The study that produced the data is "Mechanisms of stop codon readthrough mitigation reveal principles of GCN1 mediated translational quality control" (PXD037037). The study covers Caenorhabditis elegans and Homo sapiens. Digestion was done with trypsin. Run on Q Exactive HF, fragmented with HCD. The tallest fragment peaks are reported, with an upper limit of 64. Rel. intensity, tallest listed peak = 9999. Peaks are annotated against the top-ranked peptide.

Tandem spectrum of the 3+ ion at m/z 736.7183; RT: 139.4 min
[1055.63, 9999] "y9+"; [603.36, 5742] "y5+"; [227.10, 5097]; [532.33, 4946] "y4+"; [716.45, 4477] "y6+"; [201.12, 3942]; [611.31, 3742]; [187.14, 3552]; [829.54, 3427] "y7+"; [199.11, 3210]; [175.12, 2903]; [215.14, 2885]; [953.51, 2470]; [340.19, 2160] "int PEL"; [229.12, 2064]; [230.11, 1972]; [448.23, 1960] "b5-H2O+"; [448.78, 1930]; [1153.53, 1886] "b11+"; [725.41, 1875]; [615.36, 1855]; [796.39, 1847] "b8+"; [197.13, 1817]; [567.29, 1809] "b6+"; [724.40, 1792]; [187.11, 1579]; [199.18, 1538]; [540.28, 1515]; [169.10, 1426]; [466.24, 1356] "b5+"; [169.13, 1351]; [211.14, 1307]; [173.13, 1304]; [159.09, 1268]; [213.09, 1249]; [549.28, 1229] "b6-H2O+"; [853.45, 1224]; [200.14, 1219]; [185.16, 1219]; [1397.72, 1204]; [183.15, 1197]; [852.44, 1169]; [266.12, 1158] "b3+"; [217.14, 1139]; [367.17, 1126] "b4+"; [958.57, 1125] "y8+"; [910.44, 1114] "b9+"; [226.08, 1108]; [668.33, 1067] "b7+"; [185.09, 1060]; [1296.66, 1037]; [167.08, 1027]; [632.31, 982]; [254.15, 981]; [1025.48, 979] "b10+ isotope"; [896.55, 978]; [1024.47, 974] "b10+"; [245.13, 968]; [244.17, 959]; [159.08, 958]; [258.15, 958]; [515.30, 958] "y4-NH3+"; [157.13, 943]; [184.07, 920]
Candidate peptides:
1. GAHTVTTQNNEPELLAPLRF (99%)
Monoisotopic mass: 2207.1335 Da
Backbone bonds with an ion: 14 of 19
Source protein: Large ribosomal subunit protein eL21 (rpl-21, P34334)
Residues: 138-157
Protein's organism: Caenorhabditis elegans
Neutral mass: 2207.133 Da
Termini: one end was not made by the enzyme
Residues the ladder does not order: G1-H3, P17-F20